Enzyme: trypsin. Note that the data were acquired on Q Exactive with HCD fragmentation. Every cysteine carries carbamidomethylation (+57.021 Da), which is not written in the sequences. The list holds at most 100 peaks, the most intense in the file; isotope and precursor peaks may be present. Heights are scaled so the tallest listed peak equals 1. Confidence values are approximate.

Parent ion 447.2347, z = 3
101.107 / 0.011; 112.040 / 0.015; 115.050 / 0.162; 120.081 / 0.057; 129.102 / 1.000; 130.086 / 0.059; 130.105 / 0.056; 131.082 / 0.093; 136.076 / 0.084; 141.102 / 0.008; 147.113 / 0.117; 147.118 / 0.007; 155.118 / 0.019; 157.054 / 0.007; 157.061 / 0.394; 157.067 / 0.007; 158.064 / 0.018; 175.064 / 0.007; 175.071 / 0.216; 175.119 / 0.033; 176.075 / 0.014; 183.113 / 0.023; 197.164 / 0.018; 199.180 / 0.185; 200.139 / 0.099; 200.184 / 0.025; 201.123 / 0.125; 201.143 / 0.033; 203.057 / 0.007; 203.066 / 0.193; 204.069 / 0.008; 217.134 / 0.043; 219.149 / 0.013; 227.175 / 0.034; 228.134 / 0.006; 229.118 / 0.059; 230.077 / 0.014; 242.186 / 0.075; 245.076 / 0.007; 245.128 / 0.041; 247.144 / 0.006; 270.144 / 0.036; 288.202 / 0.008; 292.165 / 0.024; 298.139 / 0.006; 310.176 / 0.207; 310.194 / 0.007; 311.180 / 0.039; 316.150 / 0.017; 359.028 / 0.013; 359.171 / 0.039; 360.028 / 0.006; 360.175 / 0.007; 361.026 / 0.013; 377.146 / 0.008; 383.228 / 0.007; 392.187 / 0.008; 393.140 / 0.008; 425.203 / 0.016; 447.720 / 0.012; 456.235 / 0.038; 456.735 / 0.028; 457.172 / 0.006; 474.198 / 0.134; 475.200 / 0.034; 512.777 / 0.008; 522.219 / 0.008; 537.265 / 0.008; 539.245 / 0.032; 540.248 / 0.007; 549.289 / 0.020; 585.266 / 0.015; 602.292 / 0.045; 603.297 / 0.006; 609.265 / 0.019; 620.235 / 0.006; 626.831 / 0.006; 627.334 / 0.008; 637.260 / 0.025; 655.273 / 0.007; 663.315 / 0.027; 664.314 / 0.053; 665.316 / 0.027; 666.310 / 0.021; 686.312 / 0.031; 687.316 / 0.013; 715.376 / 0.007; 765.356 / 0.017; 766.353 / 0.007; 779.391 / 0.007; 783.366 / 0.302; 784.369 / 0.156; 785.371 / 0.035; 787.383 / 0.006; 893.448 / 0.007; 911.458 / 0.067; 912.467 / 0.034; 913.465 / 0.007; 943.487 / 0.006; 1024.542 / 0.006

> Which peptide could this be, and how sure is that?
SDIIKPFNDYK (0.99)

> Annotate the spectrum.
y1 147.113, y2 310.176, y3 425.203, y4 539.245, y5 686.312, y6 783.366, y6^2 392.187, y7 911.458, y7^2 456.235, y8 1024.542, y8^2 512.777, y10^2 626.831, b2 203.066, b3 316.150, y1-H2O 129.102, y1-NH3 130.086, y2-H2O 292.165, y4-NH3 522.219, y6-H2O 765.356, y7-H2O 893.448, b3-H2O 298.139, a2 175.071, internal PFN 359.171, internal FND 377.146, internal NDY 393.140, internal PFND 474.198, internal PFNDY 637.260, Imm-K 101.107, Imm-F 120.081, Imm-Y 136.076, y1-H2O isotope 130.105, a2 isotope 176.075, b2 isotope 204.069, y2 isotope 311.180, internal PFN isotope 360.175, y7^2 isotope 456.735, internal PFND isotope 475.200, y4 isotope 540.248, y10^2 isotope 627.334, y5 isotope 687.316, y6-H2O isotope 766.353, y6 isotope 784.369, y6 2nd isotope 785.371, y7 isotope 912.467, y7 2nd isotope 913.465

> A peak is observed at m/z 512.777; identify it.
It is y8^2 at m/z 512.777: the last 8 residues (IKPFNDYK), charge 2+.

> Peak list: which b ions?
b2 and b3.

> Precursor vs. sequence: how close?
The error is +0.2 ppm relative to the theoretical m/z of 447.2346.